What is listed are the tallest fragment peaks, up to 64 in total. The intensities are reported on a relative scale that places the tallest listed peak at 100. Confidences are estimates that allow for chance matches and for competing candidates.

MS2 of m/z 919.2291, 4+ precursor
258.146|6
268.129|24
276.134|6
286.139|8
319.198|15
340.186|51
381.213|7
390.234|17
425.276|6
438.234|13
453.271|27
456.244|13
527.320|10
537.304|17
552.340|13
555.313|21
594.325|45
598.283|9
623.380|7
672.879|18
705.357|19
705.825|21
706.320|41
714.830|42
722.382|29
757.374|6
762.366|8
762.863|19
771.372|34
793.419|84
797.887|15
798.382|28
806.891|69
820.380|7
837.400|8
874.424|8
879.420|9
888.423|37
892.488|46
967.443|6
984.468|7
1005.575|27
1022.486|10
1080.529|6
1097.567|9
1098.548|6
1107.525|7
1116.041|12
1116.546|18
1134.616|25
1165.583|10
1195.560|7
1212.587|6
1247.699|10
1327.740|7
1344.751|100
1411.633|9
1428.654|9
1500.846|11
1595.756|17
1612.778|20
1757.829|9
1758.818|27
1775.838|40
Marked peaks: 319.20 y_3 +ATK; 390.23 y_4 +A; 537.30 y_5 +F; 594.33 y_6 +G; 722.38 y_7 +Q; 793.42 y_8 +A; 892.49 y_9 +V; 1005.58 y_10 +L; 1134.62 y_11 +E; 1247.70 y_12 +L; 1344.75 y_13 +P; 672.88 y_13++; 1500.85 y_15 +GV; 276.13 b_2 +QF; 837.40 b_7; 984.47 b_8 +F; 1212.59 b_10 +LD; 1428.65 b_12 +TD; 714.83 b_12++; 771.37 b_13++ +L; 1612.78 b_14 +A; 806.89 b_14++; 1775.84 b_15 +Y; 888.42 b_15++; 1116.04 b_20++; 1165.58 b_21++ +V; 705.36 y_7-NH3; 438.23 y_9-NH3++; 820.38 b_7-NH3; 967.44 b_8-NH3; 1080.53 b_9-NH3; 1195.56 b_10-NH3; 598.28 b_10-NH3++; 1411.63 b_12-NH3; 705.83 b_12-H2O++; 762.37 b_13-H2O++; 762.86 b_13-NH3++; 1595.76 b_14-NH3; 797.89 b_14-H2O++; 798.38 b_14-NH3++; 1757.83 b_15-H2O; 1758.82 b_15-NH3; 879.42 b_15-H2O++; 1107.53 b_20-NH3++; 258.15 int(SIG); 268.13 int(PTS-H2O); 286.14 int(PTS); 340.19 int(PLE); 453.27 int(PLEL); 456.24 int(PTSIG); 552.34 int(PLELV); 555.31 int(PTSIGV); 623.38 int(PLELVA); 1116.55 b_20++ isotope
Potential peptides:
#1 QFSSHHLFLDTDLAYPTSIGVPLELVAQGFAATK - near certain, 99%
Mods: none
Theoretical neutral mass: 3672.8828 Da
Precursor error: +1.2 ppm
Explained intensity: 91%
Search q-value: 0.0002
Stretches of unproven order: Q1-F2, S3-L7, L9-D10, T11-D12, P16-I19, A32-K34

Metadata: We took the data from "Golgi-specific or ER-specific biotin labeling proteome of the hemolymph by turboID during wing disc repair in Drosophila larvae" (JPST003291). The sample was prepared from Drosophila melanogaster. Sample conditions: material: larval hemolymph; genotype: fat body Mgat2-V5-TurboID (Golgi-targeted); treatment: wing disc ablation. Peptides were produced with trypsin as the protease. Fragmentation: HCD; instrument: Q Exactive.